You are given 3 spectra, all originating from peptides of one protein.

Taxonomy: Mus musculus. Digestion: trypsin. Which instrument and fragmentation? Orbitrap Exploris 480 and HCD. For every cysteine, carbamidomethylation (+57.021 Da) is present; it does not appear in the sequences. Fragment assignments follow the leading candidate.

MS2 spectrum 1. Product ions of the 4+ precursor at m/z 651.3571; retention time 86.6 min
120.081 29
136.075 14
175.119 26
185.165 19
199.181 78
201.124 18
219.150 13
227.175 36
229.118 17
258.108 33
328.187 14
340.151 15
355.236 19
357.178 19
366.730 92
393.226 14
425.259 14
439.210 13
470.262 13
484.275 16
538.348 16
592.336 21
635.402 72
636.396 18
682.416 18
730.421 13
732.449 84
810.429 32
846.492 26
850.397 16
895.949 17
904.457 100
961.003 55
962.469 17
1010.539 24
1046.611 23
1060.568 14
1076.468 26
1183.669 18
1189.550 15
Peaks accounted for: y1 = 175.119, y3 = 425.259, y4 = 538.348, y5 = 635.402, y6 = 732.449, y6++ = 366.730, y7 = 846.492, y9 = 1046.611, y10 = 1183.669, y10++ = 592.336, y12++ = 730.421, y13++ = 810.429, y15++ = 904.457, y16++ = 961.003, y17++ = 1010.539, b2 = 227.175, b3 = 355.236, b4 = 484.275, b6 = 682.416, y15-NH3++ = 895.949, a2 = 199.181, internal SL = 201.124, internal EV = 229.118, internal QE = 258.108, internal EVV = 328.187, internal QEV = 357.178, internal LQEV = 470.262, Y immonium = 136.075
What it could be:
1. LLQEVVLGMCYLHSLNPPLLHR - high, 99%

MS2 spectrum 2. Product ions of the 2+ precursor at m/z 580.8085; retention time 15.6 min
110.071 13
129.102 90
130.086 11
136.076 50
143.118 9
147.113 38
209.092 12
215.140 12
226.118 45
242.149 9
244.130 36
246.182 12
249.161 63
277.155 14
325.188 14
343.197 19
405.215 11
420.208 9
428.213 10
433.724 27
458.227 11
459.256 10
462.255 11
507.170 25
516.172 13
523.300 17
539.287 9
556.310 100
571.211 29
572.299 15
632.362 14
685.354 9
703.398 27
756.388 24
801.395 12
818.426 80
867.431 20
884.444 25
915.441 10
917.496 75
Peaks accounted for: y1 = 147.113, y2 = 246.182, y4 = 462.255, y6 = 632.362, y7 = 703.398, y8 = 818.426, y9 = 917.496, y9++ = 459.256, y10++ = 523.300, b2 = 244.130, b3 = 343.197, b4 = 458.227, b9 = 915.441, y1-H2O = 129.102, y1-NH3 = 130.086, y8-NH3 = 801.395, b2-H2O = 226.118, b3-H2O = 325.188, parent-NH3++ = 572.299, internal AAV = 242.149
What it could be:
1. DKVDAAVSEVK - fairly high, 90%
Likely co-fragmented peptide: YIQAEPPTNK, charge 2, m/z 580.80; its peaks: b2 = 277.155, b3 = 405.215, y5 = 556.310, y6 = 685.354, y7 = 756.388, y8 = 884.444

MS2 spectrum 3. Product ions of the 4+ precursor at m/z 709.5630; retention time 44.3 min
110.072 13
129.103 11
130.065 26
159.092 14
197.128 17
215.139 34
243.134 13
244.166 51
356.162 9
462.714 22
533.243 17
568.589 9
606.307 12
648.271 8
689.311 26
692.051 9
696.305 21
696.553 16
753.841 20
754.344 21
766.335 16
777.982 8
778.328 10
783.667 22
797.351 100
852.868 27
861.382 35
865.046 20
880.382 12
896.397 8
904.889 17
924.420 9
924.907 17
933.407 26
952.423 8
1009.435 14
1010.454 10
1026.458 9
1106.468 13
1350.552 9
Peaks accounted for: y2 = 244.166, y4 = 533.243, y5 = 648.271, y11++ = 689.311, y12++ = 753.841, y13++ = 797.351, y14++ = 861.382, y15++ = 904.889, y16++ = 933.407, y17++ = 1026.458, y18++ = 1106.468, y19+++ = 783.667, y21+++ = 865.046, b2 = 243.134, y1-H2O = 129.103, y14-NH3++ = 852.868, y15-NH3++ = 896.397, y16-H2O++ = 924.420, y16-NH3++ = 924.907, b3-H2O = 356.162, b5-H2O = 606.307, b6-H2O = 766.335, b7-H2O = 952.423, b8-H2O = 1009.435, b13-NH3++ = 778.328, a2 = 215.139, H immonium = 110.072, W immonium = 159.092, y12++ M+1 = 754.344
What it could be:
1. ELMIHCWGSQSENRPSFQDCEPK - high, 99%

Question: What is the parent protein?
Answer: Receptor-interacting serine/threonine-protein kinase 3 (Ripk3, Q9QZL0).

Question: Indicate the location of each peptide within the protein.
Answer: LLQEVVLGMCYLHSLNPPLLHR (121-142), ELMIHCWGSQSENRPSFQDCEPK (265-287), DKVDAAVSEVK (297-307).

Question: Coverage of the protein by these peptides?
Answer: 56 of the 486 residues, or 12%.